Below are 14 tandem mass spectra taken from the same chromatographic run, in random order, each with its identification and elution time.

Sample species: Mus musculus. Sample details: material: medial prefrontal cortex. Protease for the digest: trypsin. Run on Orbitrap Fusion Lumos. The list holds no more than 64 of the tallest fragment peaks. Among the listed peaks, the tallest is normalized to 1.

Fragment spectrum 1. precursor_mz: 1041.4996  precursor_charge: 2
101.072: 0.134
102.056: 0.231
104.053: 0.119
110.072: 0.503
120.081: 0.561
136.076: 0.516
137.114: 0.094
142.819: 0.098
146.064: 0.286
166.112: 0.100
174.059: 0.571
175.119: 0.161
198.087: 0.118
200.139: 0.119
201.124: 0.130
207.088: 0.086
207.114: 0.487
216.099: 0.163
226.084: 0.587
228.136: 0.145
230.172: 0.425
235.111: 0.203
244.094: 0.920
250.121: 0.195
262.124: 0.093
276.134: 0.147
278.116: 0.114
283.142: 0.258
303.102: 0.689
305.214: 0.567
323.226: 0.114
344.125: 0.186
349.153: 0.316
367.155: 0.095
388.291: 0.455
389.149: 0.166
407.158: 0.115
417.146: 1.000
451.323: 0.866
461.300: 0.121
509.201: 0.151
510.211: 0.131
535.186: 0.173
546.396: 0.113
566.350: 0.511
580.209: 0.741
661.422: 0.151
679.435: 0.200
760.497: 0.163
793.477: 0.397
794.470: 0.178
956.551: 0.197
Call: (ac)-MENYFQAEAYNLDK(tmtpro)
Match probability: 0.99
Alternative assignments: none close
Ion assignments: 417.146 (b3), 244.094 (internal-EN), 451.323 (y1), 580.209 (b4), 303.102 (b2), 226.084 (internal-EN-H2O), 174.059 (b1), 305.214 (tag ion), 120.081 (imm F), 136.076 (imm Y), 566.350 (y2), 207.114 (internal-AY-CO), 793.477 (y4), 349.153 (internal-AYN), 146.064 (a1), 102.056 (imm E), 235.111 (internal-AY), 679.435 (y3), 956.551 (y5), 250.121 (internal-NY-CO), 389.149 (a3), 216.099 (internal-EN-CO), 661.422 (y3-H2O), 276.134 (internal-FQ), 228.136 (internal-NL), 101.072 (imm Q), 200.139 (internal-NL-CO), 104.053 (imm M), 407.158 (internal-ENY), 278.116 (internal-NY)
Retention time: 57.6 min

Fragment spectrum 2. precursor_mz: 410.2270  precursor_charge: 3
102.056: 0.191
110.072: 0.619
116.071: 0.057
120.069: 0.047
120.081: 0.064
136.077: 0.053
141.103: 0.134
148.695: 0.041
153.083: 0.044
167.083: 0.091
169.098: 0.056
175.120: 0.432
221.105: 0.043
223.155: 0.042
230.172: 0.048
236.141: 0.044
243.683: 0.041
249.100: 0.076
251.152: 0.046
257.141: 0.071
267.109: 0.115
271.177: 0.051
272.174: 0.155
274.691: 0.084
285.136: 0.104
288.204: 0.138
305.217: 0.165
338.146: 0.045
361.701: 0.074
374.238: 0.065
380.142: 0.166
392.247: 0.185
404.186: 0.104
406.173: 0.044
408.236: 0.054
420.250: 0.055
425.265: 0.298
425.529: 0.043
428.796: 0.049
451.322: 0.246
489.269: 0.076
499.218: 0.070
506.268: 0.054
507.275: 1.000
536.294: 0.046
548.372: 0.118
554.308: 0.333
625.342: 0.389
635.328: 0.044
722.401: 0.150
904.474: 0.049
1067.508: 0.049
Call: (tmtpro)-SDPAEHLR
Match probability: 0.99
Alternative assignments: none close
Ion assignments: 507.275 (b2), 110.072 (imm H), 175.120 (y1), 625.342 (y5), 554.308 (y4), 425.265 (y3), 102.056 (imm E), 392.247 (b1), 305.217 (tag ion), 722.401 (y6), 288.204 (y2), 141.103 (internal-PA-CO), 267.109 (internal-EH), 249.100 (internal-EH-H2O), 489.269 (b2-H2O), 361.701 (y6++), 169.098 (internal-PA), 408.236 (y3-NH3), 271.177 (y2-NH3), 536.294 (y4-H2O), 251.152 (internal-HL), 338.146 (internal-AEH), 223.155 (internal-HL-CO)
Retention time: 20.5 min

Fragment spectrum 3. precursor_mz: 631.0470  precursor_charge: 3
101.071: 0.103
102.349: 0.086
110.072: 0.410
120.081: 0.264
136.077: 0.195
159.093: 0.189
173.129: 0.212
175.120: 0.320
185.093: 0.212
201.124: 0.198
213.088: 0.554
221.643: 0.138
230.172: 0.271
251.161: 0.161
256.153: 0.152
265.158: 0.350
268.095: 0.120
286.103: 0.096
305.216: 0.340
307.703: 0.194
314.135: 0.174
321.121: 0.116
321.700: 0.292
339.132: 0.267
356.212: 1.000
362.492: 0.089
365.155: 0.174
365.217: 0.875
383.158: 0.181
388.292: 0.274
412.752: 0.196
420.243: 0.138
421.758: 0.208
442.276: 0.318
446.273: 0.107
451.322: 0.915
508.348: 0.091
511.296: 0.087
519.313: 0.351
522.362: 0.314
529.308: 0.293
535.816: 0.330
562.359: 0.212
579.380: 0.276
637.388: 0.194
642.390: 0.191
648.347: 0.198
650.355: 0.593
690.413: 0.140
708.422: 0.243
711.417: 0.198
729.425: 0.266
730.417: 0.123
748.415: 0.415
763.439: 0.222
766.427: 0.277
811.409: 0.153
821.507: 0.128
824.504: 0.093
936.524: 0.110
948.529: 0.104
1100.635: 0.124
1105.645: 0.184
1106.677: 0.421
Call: (tmtpro)-HSLSLLDLEQK(tmtpro)
Match probability: 0.99
Alternative assignments: none close
Ion assignments: 356.212 (b4-H2O++), 451.322 (y1), 365.217 (b4++), 110.072 (imm H), 265.158 (b2++), 305.216 (tag ion), 535.816 (b7++), 442.276 (b1), 529.308 (b2), 321.700 (b3++), 579.380 (y2), 729.425 (b4), 708.422 (y3), 173.129 (internal-SL-CO), 562.359 (y2-NH3), 421.758 (b5++), 201.124 (internal-SL), 711.417 (b4-H2O), 412.752 (b5-H2O++), 642.390 (b3), 256.153 (b2-H2O++), 690.413 (y3-H2O), 221.643 (b1++), 821.507 (y4), 936.524 (y5), 101.071 (imm Q), 824.504 (b5-H2O), 511.296 (b2-H2O)
Retention time: 41.9 min

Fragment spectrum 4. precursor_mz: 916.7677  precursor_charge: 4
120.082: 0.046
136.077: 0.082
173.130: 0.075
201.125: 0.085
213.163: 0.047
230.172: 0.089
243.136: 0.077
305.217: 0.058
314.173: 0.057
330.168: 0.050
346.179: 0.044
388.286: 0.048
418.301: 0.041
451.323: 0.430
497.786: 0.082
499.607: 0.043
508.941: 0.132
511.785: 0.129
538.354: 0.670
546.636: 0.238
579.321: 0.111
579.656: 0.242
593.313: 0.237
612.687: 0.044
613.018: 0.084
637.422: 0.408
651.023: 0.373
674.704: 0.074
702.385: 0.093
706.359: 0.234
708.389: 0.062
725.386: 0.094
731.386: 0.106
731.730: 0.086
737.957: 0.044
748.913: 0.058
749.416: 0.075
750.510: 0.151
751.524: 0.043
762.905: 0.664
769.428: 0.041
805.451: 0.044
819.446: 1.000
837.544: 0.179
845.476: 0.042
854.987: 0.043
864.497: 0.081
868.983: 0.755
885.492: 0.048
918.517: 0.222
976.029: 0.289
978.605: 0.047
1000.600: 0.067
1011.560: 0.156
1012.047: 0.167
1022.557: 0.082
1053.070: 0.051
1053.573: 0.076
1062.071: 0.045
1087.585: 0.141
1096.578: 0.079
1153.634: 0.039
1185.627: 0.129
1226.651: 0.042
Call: (tmtpro)-LLC(cam)HGHYPEILVVDATSLEVLYSLVSK(tmtpro)
Match probability: 0.99
Alternative assignments: none close
Ion assignments: 819.446 (b11++), 868.983 (b12++), 538.354 (y2), 762.905 (b10++), 451.323 (y1), 637.422 (y3), 651.023 (b14+++), 976.029 (b14++), 579.656 (b12+++), 546.636 (b11+++), 593.313 (b7++), 706.359 (b9++), 918.517 (b13++), 837.544 (y5), 1011.560 (b15++), 750.510 (y4), 508.941 (b10+++), 1185.627 (b7), 511.785 (b6++), 201.125 (internal-SL), 613.018 (b13+++ iso1), 136.077 (imm Y), 1022.557 (b6), 1096.578 (b17-H2O++), 243.136 (internal-EI), 1053.573 (b16-H2O++ iso1), 173.130 (internal-SL-CO), 674.704 (b15+++), 1000.600 (y6), 708.389 (b16+++), 305.217 (tag ion), 314.173 (internal-VVD), 1053.070 (b16-H2O++), 330.168 (internal-SLE), 885.492 (b5), 213.163 (internal-LV), 1062.071 (b16++), 612.687 (b13+++), 1226.651 (b19++), 418.301 (b1)
Retention time: 60.0 min

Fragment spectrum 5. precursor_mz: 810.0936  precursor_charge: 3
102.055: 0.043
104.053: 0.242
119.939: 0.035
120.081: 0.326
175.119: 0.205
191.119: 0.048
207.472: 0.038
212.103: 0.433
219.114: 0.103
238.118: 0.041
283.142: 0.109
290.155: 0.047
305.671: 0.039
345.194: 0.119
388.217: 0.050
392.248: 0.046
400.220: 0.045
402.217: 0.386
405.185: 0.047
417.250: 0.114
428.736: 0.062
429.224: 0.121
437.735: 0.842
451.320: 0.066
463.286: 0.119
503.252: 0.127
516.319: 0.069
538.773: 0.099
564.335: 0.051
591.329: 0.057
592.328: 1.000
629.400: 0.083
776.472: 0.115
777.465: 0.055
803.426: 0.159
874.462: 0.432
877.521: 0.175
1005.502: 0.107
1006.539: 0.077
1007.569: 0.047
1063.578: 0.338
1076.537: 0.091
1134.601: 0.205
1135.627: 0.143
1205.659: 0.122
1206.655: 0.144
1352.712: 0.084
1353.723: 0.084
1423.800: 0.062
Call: (tmtpro)-SAEPNAMAFAAGETFLVLER
Match probability: 0.99
Alternative assignments: none close
Ion assignments: 592.328 (b3), 212.103 (internal-PN), 874.462 (b6), 1063.578 (y9), 120.081 (imm F), 104.053 (imm M), 175.119 (y1), 877.521 (y7), 803.426 (b5), 1206.655 (y11 iso1), 1205.659 (y11), 463.286 (b2), 776.472 (y6), 417.250 (y3), 283.142 (internal-PNA), 1005.502 (b7), 219.114 (internal-AF), 1076.537 (b8), 1353.723 (y12 iso1), 1352.712 (y12), 629.400 (y5), 516.319 (y4), 564.335 (a3), 191.119 (internal-AF-CO), 392.248 (b1), 400.220 (y3-NH3), 102.055 (imm E)
Retention time: 58.7 min

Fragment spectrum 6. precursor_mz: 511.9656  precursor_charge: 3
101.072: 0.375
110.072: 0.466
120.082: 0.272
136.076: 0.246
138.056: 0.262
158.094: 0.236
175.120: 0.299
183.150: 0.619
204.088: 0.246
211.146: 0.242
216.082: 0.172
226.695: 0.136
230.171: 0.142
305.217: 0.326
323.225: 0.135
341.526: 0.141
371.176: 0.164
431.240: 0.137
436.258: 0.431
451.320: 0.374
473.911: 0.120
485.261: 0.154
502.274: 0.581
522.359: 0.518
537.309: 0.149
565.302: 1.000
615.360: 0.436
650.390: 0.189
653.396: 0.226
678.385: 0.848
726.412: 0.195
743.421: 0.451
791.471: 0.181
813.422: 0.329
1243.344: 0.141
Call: (tmtpro)-MELLQIAQQR
Match probability: 0.99
Alternative assignments: none close
Ion assignments: 565.302 (b2), 678.385 (b3), 502.274 (y4), 743.421 (y6), 615.360 (y5), 436.258 (b1), 101.072 (imm Q), 305.217 (tag ion), 175.120 (y1), 158.094 (y1-NH3), 650.390 (a3), 791.471 (b4), 537.309 (a2), 431.240 (y3)
Retention time: 46.2 min

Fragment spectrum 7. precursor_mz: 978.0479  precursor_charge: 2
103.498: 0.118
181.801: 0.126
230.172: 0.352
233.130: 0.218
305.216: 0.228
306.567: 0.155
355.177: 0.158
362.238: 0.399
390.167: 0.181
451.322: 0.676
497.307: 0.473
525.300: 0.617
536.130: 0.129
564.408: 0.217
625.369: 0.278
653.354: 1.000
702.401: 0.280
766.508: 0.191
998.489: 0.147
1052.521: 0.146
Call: (tmtpro)-GYQPYEFTTLK(tmtpro)
Match probability: 0.99
Alternative assignments: none close
Ion assignments: 653.354 (b3), 451.322 (y1), 525.300 (b2), 497.307 (a2), 362.238 (b1), 625.369 (a3), 305.216 (tag ion), 564.408 (y2), 766.508 (y4), 390.167 (internal-PYE)
Retention time: 43.9 min

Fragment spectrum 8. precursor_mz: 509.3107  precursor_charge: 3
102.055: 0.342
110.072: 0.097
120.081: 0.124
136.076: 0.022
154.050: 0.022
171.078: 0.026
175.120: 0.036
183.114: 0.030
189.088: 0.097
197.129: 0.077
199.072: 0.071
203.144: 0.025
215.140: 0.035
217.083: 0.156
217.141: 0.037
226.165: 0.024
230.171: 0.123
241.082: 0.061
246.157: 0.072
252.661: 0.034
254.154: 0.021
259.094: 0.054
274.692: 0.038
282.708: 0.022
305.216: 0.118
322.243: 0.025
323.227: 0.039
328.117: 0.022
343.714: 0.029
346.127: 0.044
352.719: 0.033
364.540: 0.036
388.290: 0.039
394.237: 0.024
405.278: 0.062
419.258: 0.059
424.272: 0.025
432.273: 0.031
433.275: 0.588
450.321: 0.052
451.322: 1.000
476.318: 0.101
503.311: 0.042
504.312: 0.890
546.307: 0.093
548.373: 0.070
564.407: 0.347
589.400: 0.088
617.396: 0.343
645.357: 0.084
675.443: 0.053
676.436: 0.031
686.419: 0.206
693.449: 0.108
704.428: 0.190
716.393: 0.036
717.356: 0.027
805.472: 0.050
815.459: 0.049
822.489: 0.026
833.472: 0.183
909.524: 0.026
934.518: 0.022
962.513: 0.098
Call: (tmtpro)-QALSEEIK(tmtpro)
Match probability: 0.99
Alternative assignments: none close
Ion assignments: 451.322 (y1), 504.312 (b2), 433.275 (b1), 564.407 (y2), 617.396 (b3), 102.055 (imm E), 686.419 (b4-H2O), 704.428 (b4), 833.472 (b5), 217.083 (internal-SE), 305.216 (tag ion), 693.449 (y3), 476.318 (a2), 962.513 (b6), 189.088 (internal-SE-CO), 589.400 (a3), 199.072 (internal-SE-H2O), 405.278 (a1), 241.082 (internal-EE-H2O), 259.094 (internal-EE), 675.443 (y3-H2O), 805.472 (y4-NH3), 815.459 (b5-H2O), 346.127 (internal-SEE), 503.311 (prec-H2O+++), 676.436 (a4), 822.489 (y4), 909.524 (y5), 226.165 (y1++), 934.518 (a6), 282.708 (y2++), 328.117 (internal-SEE-H2O)
Retention time: 32.8 min

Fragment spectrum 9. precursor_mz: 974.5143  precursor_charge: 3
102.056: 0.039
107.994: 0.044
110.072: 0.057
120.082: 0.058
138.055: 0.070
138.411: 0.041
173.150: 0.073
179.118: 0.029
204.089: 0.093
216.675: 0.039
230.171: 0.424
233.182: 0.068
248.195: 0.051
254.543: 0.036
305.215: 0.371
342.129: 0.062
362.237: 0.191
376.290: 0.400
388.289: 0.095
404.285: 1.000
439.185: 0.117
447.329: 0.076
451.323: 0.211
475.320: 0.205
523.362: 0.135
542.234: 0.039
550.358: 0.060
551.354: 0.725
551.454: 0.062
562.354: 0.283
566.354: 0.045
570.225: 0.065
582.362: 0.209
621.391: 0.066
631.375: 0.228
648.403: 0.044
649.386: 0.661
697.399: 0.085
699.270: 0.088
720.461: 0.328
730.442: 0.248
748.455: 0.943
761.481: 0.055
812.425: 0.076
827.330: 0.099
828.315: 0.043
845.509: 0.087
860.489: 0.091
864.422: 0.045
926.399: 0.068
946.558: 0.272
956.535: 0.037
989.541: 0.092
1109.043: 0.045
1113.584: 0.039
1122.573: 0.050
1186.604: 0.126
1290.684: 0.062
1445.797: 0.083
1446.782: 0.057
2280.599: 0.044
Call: (tmtpro)-VFPPDEMEQVSNK(tmtpro)DDMK(tmtpro)
Match probability: 0.99
Alternative assignments: none close
Ion assignments: 404.285 (b1), 551.354 (b2), 376.290 (a1), 305.215 (tag ion), 451.323 (y1), 582.362 (y2), 523.362 (a2), 439.185 (internal-PPDE), 989.541 (b6), 860.489 (b5), 699.270 (internal-PPDEME), 697.399 (y3), 1445.797 (y7), 812.425 (y4), 570.225 (internal-PPDEM), 342.129 (internal-PDE), 120.082 (imm F), 648.403 (b3), 102.056 (imm E)
Retention time: 40.4 min

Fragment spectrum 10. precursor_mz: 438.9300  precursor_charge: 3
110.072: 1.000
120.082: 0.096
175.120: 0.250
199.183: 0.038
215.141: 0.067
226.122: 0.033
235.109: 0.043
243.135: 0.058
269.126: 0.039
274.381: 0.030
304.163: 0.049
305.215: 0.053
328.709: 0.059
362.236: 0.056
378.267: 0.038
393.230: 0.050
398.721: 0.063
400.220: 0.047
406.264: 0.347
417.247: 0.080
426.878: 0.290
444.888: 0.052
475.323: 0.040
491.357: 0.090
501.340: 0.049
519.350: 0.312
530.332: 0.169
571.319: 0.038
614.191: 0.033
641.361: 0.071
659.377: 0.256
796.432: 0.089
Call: (tmtpro)-TLHELLER
Match probability: 0.99
Alternative assignments: none close
Ion assignments: 110.072 (imm H), 406.264 (b1), 519.350 (b2), 659.377 (y5), 175.120 (y1), 530.332 (y4), 491.357 (a2), 796.432 (y6), 417.247 (y3), 641.361 (y5-H2O), 215.141 (internal-EL-CO), 398.721 (y6++), 328.709 (b3++), 243.135 (internal-EL), 305.215 (tag ion), 393.230 (b4++), 501.340 (b2-H2O), 304.163 (y2), 400.220 (y3-NH3), 378.267 (a1)
Retention time: 34.1 min

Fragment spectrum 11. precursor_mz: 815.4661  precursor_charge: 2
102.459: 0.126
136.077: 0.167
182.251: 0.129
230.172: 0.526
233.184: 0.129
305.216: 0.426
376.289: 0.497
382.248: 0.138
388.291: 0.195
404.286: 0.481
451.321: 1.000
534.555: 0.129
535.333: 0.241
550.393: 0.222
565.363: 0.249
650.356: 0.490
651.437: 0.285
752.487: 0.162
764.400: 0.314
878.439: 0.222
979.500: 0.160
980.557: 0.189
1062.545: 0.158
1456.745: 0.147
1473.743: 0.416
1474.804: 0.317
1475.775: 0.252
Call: (tmtpro)-VMDNNTTVK(tmtpro)
Match probability: 0.99
Alternative assignments: none close
Ion assignments: 451.321 (y1), 376.289 (a1), 650.356 (b3), 404.286 (b1), 305.216 (tag ion), 764.400 (b4), 651.437 (y3), 535.333 (b2), 550.393 (y2), 878.439 (b5), 980.557 (y6), 752.487 (y4), 979.500 (b6), 1062.545 (b7-H2O)
Retention time: 28.2 min

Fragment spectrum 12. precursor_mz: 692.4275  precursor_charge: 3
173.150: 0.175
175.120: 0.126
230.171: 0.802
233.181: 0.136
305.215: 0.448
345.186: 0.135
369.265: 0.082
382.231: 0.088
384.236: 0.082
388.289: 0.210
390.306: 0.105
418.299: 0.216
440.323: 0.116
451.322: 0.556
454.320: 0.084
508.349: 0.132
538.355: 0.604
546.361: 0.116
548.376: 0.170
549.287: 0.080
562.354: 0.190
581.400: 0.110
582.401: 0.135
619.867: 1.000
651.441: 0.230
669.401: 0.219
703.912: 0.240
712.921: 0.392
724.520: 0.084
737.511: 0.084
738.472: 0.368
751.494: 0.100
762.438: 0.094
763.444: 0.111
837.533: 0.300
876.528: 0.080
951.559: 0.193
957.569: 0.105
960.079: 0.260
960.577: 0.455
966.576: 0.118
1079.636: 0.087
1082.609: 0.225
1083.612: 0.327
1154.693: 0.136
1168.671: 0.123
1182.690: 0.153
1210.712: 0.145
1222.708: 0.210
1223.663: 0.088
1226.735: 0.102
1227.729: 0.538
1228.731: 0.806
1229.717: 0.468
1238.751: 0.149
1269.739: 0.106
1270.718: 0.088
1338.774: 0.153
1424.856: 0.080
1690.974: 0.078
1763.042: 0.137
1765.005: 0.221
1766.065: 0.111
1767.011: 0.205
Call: (tmtpro)-K(tmtpro)GLSEDVSISK(tmtpro)
Match probability: 0.99
Alternative assignments: none close
Ion assignments: 619.867 (b6++), 538.355 (y2), 451.322 (y1), 305.215 (tag ion), 712.921 (b8++), 738.472 (y4), 837.533 (y5), 703.912 (b8-H2O++), 651.441 (y3), 669.401 (b7++), 562.354 (b5++), 737.511 (b1), 454.320 (b3++), 369.265 (b1++)
Retention time: 32.3 min

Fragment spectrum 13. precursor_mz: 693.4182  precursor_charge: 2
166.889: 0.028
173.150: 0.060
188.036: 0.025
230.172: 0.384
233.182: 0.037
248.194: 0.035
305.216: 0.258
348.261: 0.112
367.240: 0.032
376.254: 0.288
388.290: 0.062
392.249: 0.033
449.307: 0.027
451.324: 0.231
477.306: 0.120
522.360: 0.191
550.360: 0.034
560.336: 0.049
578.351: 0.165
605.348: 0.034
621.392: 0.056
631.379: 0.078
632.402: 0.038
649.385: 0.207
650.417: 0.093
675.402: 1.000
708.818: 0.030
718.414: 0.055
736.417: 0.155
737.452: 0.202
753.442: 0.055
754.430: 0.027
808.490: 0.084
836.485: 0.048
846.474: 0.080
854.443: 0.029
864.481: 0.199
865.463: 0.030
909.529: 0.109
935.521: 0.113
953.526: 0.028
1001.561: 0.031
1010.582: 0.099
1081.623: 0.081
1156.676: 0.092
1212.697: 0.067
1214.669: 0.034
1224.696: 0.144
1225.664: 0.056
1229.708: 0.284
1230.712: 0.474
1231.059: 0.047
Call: (tmtpro)-ATTASQAK(tmtpro)
Match probability: 0.99
Alternative assignments: none close
Ion assignments: 376.254 (b1), 305.216 (tag ion), 451.324 (y1), 649.385 (b4), 737.452 (y4), 864.481 (b6), 522.360 (y2), 578.351 (b3), 736.417 (b5), 477.306 (b2), 935.521 (b7), 348.261 (a1), 909.529 (y6), 1010.582 (y7), 650.417 (y3), 808.490 (y5), 846.474 (b6-H2O), 631.379 (b4-H2O), 621.392 (a4), 718.414 (b5-H2O), 560.336 (b3-H2O), 836.485 (a6), 550.360 (a3), 449.307 (a2)
Retention time: 20.8 min

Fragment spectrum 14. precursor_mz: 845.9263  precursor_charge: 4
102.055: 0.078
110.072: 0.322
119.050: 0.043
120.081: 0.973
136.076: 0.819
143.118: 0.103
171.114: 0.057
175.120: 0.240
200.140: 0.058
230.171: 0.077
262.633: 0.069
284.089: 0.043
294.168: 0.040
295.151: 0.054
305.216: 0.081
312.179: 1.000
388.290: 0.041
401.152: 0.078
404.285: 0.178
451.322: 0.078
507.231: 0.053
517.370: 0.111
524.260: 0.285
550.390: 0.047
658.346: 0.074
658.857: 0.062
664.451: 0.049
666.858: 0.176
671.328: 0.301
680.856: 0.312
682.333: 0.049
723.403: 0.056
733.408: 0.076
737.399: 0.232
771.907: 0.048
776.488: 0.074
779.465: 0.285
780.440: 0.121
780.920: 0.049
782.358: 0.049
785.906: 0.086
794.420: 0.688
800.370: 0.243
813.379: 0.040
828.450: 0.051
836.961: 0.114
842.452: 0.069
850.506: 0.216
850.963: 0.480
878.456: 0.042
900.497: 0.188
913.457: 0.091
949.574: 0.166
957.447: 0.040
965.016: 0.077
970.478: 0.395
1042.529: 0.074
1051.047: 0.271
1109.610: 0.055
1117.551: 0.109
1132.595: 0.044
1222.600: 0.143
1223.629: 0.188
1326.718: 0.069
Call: (tmtpro)-VLFDAVC(cam)NHLNLVEGDYFGLEFPDHR
Match probability: 0.99
Alternative assignments: none close
Ion assignments: 312.179 (y2), 120.081 (imm F), 136.076 (imm Y), 794.420 (b11++), 850.963 (b12++), 970.478 (y8), 110.072 (imm H), 680.856 (b9++), 671.328 (y5), 524.260 (y4), 779.465 (b4), 1051.047 (b16++), 800.370 (y6), 175.120 (y1), 737.399 (b10++), 850.506 (b5), 900.497 (b13++), 404.285 (b1), 949.574 (b6), 517.370 (b2), 1117.551 (y9), 143.118 (internal-AV-CO), 913.457 (y7), 785.906 (b11-NH3++), 305.216 (tag ion), 102.055 (imm E), 965.016 (b14++), 1042.529 (b16-NH3++), 842.452 (b12-NH3++), 262.633 (y4++), 171.114 (internal-AV), 1109.610 (b7), 295.151 (y2-NH3), 507.231 (y4-NH3), 782.358 (y6-H2O), 294.168 (y2-H2O)
Retention time: 58.3 min